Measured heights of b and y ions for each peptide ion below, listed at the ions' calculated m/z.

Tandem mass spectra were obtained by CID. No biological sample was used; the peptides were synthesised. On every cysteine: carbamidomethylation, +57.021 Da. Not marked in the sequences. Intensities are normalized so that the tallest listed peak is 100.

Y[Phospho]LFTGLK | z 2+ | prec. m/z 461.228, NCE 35
    147.113 = 13 "y1+"
    260.197 = 8 "y2+"
    283.171 = 3 "y5++"
    317.218 = 16 "y3+"
    339.713 = 7 "y6++"
    357.121 = 39 "b2+"
    418.266 = 31 "y4+"
    504.189 = 10 "b3+"
    565.334 = 100 "y5+"
    605.237 = 11 "b4+"
    662.259 = 5 "b5+"
    678.419 = 7 "y6+"
    775.343 = 22 "b6+"

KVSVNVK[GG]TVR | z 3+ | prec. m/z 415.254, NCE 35
    175.119 = 12 "y1+"
    228.171 = 4 "b2+"
    264.661 = 3 "b5++"
    274.187 = 19 "y2+"
    309.190 = 29 "y4++"
    314.195 = 2 "b6++"
    315.203 = 3 "b3+"
    358.724 = 36 "y5++"
    375.235 = 100 "y3+"
    435.264 = 17 "b7++"
    465.280 = 6 "y7++"
    485.788 = 4 "b8++"
    508.796 = 25 "y8++"
    528.314 = 26 "b5+"
    535.322 = 3 "b9++"
    558.330 = 24 "y9++"
    617.373 = 39 "y4+"
    627.382 = 26 "b6+"
    716.441 = 4 "y5+"
    830.484 = 2 "y6+"

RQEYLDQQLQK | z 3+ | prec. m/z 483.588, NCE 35
    147.113 = 13 "y1+"
    258.661 = 7 "y4++"
    275.171 = 18 "y2+"
    285.167 = 2 "b2+"
    289.140 = 8 "b4++"
    322.690 = 8 "y5++"
    345.682 = 31 "b5++"
    380.203 = 25 "y6++"
    388.255 = 12 "y3+"
    403.196 = 21 "b6++"
    414.210 = 12 "b3+"
    436.745 = 9 "y7++"
    467.225 = 14 "b7++"
    516.314 = 11 "y4+"
    518.277 = 2 "y8++"
    531.254 = 22 "b8++"
    577.273 = 53 "b4+"
    587.796 = 30 "b9++"
    644.373 = 18 "y5+"
    651.826 = 100 "b10++"
    690.357 = 22 "b5+"
    759.400 = 34 "y6+"
    805.384 = 6 "b6+"
    872.484 = 3 "y7+"
    933.442 = 1 "b7+"
    1061.501 = 2 "b8+"

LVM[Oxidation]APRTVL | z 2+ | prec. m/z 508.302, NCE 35
    213.160 = 25 "b2+"
    231.170 = 1 "y2+"
    332.218 = 2 "y3+"
    360.195 = 29 "b3+"
    393.221 = 13 "b7++"
    402.226 = 94 "y7++"
    431.232 = 20 "b4+"
    442.755 = 81 "b8++"
    451.760 = 100 "y8++"
    488.319 = 3 "y4+"
    528.285 = 1 "b5+"
    585.372 = 58 "y5+"
    656.409 = 50 "y6+"
    684.386 = 2 "b6+"
    785.434 = 7 "b7+"
    803.444 = 93 "y7+"
    884.502 = 11 "b8+"
    902.513 = 1 "y8+"

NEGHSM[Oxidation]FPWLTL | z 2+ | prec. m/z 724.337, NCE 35
    233.150 = 7 "y2+"
    346.234 = 3 "y3+"
    458.685 = 2 "b8++"
    525.205 = 1 "b5+"
    532.313 = 1 "y4+"
    551.724 = 10 "b9++"
    574.284 = 1 "y9++"
    602.795 = 4 "y10++"
    608.266 = 63 "b10++"
    629.366 = 25 "y5+"
    658.790 = 100 "b11++"
    667.316 = 6 "y11++"
    672.241 = 5 "b6+"
    776.434 = 4 "y6+"
    819.309 = 21 "b7+"
    916.362 = 3 "b8+"
    1010.502 = 1 "y8+"
    1102.441 = 8 "b9+"
    1204.582 = 2 "y10+"
    1215.525 = 28 "b10+"